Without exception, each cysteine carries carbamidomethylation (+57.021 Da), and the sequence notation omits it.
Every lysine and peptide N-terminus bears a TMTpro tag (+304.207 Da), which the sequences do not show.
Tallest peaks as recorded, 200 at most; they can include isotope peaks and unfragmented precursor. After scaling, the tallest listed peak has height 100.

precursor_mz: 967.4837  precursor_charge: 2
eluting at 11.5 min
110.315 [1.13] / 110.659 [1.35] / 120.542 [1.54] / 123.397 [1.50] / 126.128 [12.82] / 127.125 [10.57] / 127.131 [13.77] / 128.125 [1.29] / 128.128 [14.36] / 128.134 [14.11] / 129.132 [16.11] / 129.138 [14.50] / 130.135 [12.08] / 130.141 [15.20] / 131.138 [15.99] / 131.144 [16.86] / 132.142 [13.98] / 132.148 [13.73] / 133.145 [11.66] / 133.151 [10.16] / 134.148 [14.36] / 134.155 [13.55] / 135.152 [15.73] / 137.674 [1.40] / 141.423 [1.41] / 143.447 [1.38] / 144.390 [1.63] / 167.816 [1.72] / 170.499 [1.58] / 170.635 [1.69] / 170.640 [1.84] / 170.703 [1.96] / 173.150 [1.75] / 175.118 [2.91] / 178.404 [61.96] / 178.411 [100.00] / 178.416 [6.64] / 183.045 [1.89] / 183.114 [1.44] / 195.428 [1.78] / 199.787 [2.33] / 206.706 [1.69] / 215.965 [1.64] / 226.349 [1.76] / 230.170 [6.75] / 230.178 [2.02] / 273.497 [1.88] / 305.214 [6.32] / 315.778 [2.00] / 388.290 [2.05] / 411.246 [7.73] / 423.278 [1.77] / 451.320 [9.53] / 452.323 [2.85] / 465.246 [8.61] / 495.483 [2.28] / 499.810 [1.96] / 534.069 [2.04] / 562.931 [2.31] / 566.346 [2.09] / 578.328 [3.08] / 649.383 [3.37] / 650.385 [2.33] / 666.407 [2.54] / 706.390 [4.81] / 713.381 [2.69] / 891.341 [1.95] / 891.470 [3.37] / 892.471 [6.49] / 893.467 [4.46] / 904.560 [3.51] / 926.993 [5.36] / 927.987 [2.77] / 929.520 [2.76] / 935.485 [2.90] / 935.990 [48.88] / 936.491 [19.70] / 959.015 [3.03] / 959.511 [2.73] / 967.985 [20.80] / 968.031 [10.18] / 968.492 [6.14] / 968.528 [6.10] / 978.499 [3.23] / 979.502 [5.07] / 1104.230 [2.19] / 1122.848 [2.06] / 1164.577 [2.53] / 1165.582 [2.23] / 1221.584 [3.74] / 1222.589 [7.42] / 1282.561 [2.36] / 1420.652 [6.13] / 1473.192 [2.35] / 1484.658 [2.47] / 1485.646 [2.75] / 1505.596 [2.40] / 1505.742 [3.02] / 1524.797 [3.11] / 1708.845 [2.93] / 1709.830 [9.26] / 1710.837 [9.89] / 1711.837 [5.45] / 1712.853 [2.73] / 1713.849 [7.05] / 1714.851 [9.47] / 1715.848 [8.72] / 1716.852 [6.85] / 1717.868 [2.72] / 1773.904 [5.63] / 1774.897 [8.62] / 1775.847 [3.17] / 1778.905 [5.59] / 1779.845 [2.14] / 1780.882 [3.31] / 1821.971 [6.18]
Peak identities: 451.32 (y1), 566.35 (y2), 713.38 (y3), 465.25 (b1), 578.33 (b2), 706.39 (b3), 891.47 (b5), 978.50 (b6), 1221.58 (b9), 649.38 (y3-CH4SO), 892.47 (y6-CH4SO), 979.50 (y7-CH4SO), 1164.58 (y9-CH4SO), 935.49 (precursor-CH4SO 2+), 305.21 (intact tag), 126.13 (reporter), 127.13 (reporter), 127.13 (reporter), 128.13 (reporter), 128.13 (reporter), 128.13 (reporter), 129.13 (reporter), 129.14 (reporter), 130.14 (reporter), 130.14 (reporter), 131.14 (reporter), 131.14 (reporter), 132.14 (reporter), 132.15 (reporter), 133.15 (reporter), 133.15 (reporter), 134.15 (reporter), 134.16 (reporter), 135.15 (reporter), 452.32 (y1 M+1), 650.39 (y3-CH4SO M+1), 893.47 (y6-CH4SO M+1), 1165.58 (y9-CH4SO M+1)
Leading candidate: CLQGQSGADM(ox)DK (good, 85%); anything else (speculative, 15%)
Elemental formula: C66[13C]14H134N18[15N]4O28S2; Theoretical neutral mass: 1932.9530 Da; Share of listed intensity explained: 39%; Backbone bonds with an ion: 8 of 11; Termini: one end was not made by the enzyme

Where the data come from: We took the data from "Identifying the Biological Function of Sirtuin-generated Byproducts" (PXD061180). The sample was prepared from Homo sapiens. Experimental condition: strain: HCT116; material: cell lysate; extract: soluble fraction after 48-58 °C heat gradient; multiplexed treatments: water control, O-acetyl-ADP-ribose, ADP-ribose, nicotinamide, NAD, AMP (1 mM each). The protease used was trypsin. The mass spectrometer used was Orbitrap Fusion Lumos, with HCD as the fragmentation method.